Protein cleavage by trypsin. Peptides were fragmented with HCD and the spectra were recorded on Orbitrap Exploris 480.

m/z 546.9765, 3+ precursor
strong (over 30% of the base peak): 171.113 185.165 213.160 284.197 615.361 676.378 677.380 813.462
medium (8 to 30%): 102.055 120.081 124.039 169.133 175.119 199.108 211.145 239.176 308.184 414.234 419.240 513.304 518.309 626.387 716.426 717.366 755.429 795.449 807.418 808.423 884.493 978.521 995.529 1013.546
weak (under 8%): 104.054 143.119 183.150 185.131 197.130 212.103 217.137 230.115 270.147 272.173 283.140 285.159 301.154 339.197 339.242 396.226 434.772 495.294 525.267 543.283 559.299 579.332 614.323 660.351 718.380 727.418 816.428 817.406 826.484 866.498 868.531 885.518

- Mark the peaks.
  imm(E) 102.055
imm(F) 120.081
internal-VA-CO 143.119
internal-PV-CO 169.133
internal-VA 171.113
y1+ 175.119
a2+ 185.165
internal-PV 197.130
internal-PT 199.108
internal-AGT-H2O 212.103
b2+ 213.160
internal-AGT 230.115
internal-APT 270.147
y2+ 272.173
b3+ 284.197
y5++ 308.184
y3+ 419.240
b6-H2O+ 495.294
b6+ 513.304
y4+ 518.309
y5+ 615.361
b7+ 626.387
b8+ 755.429
y7-H2O+ 795.449
y7+ 813.462
y8+ 884.493
y9-H2O+ 995.529
y9+ 1013.546

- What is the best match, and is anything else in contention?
  LVAGTALEAPTPVFPR (confidence 99%)

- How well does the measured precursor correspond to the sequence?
  The calculated m/z comes out at 546.9786, for an error of -3.9 ppm.

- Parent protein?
  Methionine--tRNA ligase (metG, Q1MGG1, Rhizobium johnstonii), residues 495 to 510; it is shared, with other genes numbering 1.